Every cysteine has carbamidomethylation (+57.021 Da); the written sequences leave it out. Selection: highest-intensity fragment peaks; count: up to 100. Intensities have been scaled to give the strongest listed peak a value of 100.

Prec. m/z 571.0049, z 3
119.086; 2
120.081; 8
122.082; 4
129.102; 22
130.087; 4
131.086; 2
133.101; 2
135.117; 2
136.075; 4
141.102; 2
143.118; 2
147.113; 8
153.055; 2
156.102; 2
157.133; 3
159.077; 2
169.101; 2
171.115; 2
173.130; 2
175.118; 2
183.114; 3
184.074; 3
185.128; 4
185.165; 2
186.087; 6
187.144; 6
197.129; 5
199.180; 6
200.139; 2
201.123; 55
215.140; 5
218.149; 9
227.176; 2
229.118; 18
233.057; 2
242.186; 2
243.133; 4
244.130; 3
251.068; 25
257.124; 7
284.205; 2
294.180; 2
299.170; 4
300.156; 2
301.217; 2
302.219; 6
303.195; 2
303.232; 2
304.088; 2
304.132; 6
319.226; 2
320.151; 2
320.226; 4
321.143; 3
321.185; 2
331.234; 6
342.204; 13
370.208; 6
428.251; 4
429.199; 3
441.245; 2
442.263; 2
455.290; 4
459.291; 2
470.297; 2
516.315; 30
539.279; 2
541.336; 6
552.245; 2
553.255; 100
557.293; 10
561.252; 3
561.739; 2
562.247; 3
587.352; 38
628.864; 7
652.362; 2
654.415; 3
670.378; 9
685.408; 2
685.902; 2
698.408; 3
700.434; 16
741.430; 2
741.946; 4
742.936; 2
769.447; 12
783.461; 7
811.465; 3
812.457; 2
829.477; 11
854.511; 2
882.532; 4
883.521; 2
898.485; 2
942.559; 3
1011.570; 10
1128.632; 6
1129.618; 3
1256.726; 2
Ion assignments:
ion	m/z
y1 +K	147.11
y2 +A	218.15
y3 +I	331.23
y4 +Q	459.29
y5 +G	516.32
y6 +A	587.35
y6^2	294.18
y7 +L	700.43
y8 +E	829.48
y9 +L	942.56
y11 +DA	1128.63
y12 +K	1256.73
y12^2	628.86
y13^2 +L	685.41
y14^2 +L	741.95
b2 +DI	229.12
b3 +L	342.20
b4 +L	455.29
b6 +KD	698.41
b7 +A	769.45
b8 +L	882.53
b9 +E	1011.57
y1-H2O	129.10
y1-NH3	130.09
y2-H2O	200.14
y4-NH3	442.26
y8-H2O	811.47
y8-NH3	812.46
a2	201.12
AL-CO internal	157.13
AL internal	185.13
GQ internal	186.09
IL-CO internal	199.18
LE-CO internal	215.14
IL internal	227.18
LK internal	242.19
LE internal	243.13
KD internal	244.13
AGQ internal	257.12
GQI internal	299.17
DAL internal	300.16
LAGQ internal	370.21
LKDA internal	428.25
DALE internal	429.20
LLKD internal	470.30
Possible sequences:
1. DILLKDALELAGQIAK	very strong
Molecular formula: C77H135N19O24; Calculated mass: 1709.9927 Da; Mass error: +0.1 ppm; Protein match: Delta(3,5)-Delta(2,4)-dienoyl-CoA isomerase, mitochondrial (PMEA_00015134, A0AAU9X2Q4); Location: 248-263; Order not fixed by the main ion series: D1-I2

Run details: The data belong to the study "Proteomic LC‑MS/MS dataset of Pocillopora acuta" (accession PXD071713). The material is from Pocillopora acuta. The protein sample was treated with trypsin for digestion. Acquired on Q Exactive HF with HCD.